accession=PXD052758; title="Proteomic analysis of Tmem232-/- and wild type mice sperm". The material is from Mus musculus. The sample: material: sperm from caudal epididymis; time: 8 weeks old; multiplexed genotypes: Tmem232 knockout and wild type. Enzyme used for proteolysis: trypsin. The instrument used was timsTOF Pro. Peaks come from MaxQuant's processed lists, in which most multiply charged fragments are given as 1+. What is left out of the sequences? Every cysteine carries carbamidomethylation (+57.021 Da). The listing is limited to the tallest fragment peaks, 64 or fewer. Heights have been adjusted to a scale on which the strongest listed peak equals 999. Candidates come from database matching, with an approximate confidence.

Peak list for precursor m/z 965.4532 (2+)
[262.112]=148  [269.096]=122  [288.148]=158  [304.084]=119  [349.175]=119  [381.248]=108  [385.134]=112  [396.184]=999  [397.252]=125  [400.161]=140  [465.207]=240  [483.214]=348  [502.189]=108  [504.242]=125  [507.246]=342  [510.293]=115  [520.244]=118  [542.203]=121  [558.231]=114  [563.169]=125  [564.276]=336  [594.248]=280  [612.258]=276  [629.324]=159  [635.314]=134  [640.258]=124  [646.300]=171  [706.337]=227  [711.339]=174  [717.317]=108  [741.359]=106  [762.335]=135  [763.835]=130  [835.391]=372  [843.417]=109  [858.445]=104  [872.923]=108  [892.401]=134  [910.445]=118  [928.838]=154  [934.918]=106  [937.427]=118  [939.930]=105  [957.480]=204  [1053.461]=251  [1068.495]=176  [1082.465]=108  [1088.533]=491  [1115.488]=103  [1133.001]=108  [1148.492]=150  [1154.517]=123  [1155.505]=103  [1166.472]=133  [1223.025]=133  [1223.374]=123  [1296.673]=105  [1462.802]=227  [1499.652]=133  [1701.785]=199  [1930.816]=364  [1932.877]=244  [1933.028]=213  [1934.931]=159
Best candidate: [-17.0265]-QANVSEVMGPVEAAPEYR (confidence 0.90)
Chemical formula: C83H128N22O29S
Mass error: -1.0 ppm
Matched intensity: 32%
Bonds covered: 8 of 17
From protein: U4/U6 small nuclear ribonucleoprotein Prp31 (Prpf31, Q8CCF0)
Location: 74-91
Stretches of unproven order: Q1-V4, G9-V11, E12-A13, P15-R18
Fragment ions: b4 at 396.184, b5-18 at 465.207, b5 at 483.214, y4 at 564.276, b6-18 at 594.248, b6 at 612.258, y5 at 635.314, b7 at 711.339, y7 at 835.391, y10 at 1088.533